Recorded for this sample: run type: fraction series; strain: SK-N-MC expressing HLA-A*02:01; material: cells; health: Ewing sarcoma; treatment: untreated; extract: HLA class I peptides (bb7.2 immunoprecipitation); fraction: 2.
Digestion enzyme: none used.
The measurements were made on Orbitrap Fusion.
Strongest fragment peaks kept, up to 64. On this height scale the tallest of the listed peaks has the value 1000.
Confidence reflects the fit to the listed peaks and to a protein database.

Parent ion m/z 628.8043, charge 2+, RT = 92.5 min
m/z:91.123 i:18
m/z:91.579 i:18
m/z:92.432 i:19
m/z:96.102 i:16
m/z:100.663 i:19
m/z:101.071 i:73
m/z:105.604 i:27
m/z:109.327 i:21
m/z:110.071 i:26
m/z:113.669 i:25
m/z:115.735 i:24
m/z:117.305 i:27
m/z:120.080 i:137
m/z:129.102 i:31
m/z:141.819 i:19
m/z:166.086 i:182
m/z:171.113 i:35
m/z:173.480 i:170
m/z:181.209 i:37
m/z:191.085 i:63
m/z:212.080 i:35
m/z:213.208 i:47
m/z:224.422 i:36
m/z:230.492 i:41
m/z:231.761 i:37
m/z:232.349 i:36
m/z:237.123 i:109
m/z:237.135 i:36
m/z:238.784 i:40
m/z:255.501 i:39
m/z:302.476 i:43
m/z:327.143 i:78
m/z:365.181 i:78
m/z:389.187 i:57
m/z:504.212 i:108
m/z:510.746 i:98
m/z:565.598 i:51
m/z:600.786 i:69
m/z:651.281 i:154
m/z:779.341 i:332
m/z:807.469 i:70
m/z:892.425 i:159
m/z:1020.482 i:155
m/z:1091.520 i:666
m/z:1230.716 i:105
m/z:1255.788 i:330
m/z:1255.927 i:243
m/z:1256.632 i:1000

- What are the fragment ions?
  166.086 → y1
237.123 → y2
365.181 → y3
389.187 → b3
504.212 → b4
651.281 → b5
779.341 → b6
892.425 → b7
1020.482 → b8
1091.520 → b9
101.071 → immonium Q
120.080 → immonium F

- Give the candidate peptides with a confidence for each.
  {"M[+15.9949]LQDFQIQAF": "99%"}

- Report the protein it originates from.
  V-type proton ATPase subunit S1 (ATP6AP1, Q15904), residues 396 to 405.

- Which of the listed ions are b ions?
  b3, b4, b5, b6, b7, b8 and b9.